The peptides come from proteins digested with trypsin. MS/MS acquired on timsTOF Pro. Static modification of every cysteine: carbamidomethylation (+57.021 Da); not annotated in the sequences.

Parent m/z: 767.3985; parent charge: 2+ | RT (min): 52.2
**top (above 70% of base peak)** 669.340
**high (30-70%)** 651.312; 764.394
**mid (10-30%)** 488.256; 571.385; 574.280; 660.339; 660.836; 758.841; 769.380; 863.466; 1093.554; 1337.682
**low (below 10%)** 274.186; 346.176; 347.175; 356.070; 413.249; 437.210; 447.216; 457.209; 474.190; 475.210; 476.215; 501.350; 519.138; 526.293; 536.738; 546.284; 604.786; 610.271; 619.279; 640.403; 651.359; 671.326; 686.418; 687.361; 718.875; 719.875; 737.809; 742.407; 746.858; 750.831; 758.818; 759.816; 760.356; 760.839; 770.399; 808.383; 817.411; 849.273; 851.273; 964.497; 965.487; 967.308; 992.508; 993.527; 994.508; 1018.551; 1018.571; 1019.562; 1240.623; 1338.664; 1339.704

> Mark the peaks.
488.256: y4
651.312: y5 +Y
764.394: y6 +L
863.466: y7 +V
992.508: y8 +E
1093.554: y9 +T
1240.623: y10 +F
1337.682: y11 +P
669.340: y11^2+
718.875: y12^2+ +V
770.399: b7
660.339: y11-18^2+
742.407: a7
346.176: int(PFT)
574.280: int(PFTEV)
687.361: int(PFTEVL)
660.836: y11-18^2+ 13C

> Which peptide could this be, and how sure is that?
#1 PVPFTEVLYNAQR - firm